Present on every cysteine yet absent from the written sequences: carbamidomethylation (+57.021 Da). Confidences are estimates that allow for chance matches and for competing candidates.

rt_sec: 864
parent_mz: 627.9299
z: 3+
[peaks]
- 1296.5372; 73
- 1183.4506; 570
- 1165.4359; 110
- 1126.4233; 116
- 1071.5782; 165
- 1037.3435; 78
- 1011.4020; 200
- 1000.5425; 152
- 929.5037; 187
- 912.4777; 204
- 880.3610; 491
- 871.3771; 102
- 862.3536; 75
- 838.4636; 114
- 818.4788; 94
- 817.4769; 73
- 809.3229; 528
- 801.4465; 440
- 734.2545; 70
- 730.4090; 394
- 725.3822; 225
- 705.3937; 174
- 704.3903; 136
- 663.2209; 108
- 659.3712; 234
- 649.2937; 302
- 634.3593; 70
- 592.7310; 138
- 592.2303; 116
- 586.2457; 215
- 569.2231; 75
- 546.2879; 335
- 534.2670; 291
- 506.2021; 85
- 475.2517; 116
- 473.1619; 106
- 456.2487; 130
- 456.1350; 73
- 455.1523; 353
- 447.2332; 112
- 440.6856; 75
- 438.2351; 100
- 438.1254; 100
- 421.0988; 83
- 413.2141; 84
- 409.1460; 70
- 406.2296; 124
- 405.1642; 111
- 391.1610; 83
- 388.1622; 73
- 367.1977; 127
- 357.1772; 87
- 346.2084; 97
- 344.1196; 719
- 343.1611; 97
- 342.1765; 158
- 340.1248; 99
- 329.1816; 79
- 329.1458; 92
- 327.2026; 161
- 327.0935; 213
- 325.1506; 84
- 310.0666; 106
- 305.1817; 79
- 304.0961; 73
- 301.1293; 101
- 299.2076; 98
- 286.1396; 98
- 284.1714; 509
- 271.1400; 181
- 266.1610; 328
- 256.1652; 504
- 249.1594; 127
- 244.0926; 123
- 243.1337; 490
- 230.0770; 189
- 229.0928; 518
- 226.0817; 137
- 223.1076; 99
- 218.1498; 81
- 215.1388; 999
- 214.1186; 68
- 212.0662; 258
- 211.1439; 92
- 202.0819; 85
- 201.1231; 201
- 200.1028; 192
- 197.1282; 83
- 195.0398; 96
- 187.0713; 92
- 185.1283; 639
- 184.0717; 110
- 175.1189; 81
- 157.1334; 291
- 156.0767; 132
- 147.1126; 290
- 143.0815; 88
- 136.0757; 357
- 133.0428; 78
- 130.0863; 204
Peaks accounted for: 130.0863 -> y1-NH3 | 133.0428 -> C(cam) immonium | 136.0757 -> Y immonium | 147.1126 -> y1 | 215.1388 -> a2 | 243.1337 -> b2 | 266.1610 -> y2-H2O | 284.1714 -> y2 | 286.1396 -> int. DIG | 304.0961 -> int. GDM | 325.1506 -> y5^2 | 329.1816 -> a3 | 343.1611 -> int. NDI | 344.1196 -> int. NND | 357.1772 -> b3 | 388.1622 -> int. SYH | 405.1642 -> y6^2 | 440.6856 -> y7^2 | 447.2332 -> y3 | 473.1619 -> int. ENND | 506.2021 -> y8^2 | 534.2670 -> y4 | 569.2231 -> b5-NH3 | 586.2457 -> b5 | 592.2303 -> y10^2 | 592.7310 -> y10^2 iso1 | 649.2937 -> y5 | 809.3229 -> y6 | 862.3536 -> y7-H2O | 871.3771 -> b8 | 880.3610 -> y7 | 1011.4020 -> y8 | 1126.4233 -> y9 | 1165.4359 -> y10-H2O | 1183.4506 -> y10 | 1296.5372 -> y11
Rank 1: IENNDIGDMACDSYHK, almost certain, 99%
Modified residues: only the fixed ones; Calculated mass: 1880.7669 Da; Precursor neutral mass: 1880.768 Da

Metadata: Digestion was done with trypsin. Recorded with HCD fragmentation (instrument: Q Exactive).